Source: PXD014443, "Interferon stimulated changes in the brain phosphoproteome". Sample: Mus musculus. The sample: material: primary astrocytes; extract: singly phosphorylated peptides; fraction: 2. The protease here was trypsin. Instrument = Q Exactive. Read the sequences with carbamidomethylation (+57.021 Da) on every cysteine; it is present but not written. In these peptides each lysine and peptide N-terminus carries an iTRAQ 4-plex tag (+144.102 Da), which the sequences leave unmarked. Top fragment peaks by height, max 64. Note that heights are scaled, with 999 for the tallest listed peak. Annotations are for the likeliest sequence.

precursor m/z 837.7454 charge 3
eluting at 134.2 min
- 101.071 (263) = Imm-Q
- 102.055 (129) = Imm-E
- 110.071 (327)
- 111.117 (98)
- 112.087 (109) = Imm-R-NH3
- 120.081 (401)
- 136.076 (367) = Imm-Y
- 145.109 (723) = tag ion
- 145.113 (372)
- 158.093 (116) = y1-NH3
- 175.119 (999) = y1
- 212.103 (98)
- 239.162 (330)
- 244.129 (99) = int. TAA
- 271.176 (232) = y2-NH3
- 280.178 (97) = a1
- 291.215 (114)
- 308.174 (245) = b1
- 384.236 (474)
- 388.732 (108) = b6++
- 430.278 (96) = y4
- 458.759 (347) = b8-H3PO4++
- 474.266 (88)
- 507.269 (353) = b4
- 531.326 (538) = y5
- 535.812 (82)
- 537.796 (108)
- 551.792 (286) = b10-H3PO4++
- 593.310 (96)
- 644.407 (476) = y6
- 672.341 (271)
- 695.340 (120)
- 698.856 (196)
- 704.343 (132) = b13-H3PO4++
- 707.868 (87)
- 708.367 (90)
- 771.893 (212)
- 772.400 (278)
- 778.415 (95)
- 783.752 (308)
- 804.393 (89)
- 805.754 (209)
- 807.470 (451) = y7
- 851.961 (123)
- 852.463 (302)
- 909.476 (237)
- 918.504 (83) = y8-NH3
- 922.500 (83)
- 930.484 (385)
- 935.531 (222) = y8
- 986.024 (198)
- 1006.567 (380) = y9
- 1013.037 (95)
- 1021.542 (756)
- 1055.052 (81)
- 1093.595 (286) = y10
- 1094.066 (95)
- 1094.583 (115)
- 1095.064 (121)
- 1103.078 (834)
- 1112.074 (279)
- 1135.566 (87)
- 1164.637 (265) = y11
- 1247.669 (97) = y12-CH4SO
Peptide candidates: {"YAGALRAS(+79.97)GEM(+15.99)ASAQYITAALR": "99%"}
Chemical formula: C102[13C]3H172N30[15N]O36PS | Calculated mass: 2510.2111 Da | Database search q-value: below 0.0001 | Species: Mus musculus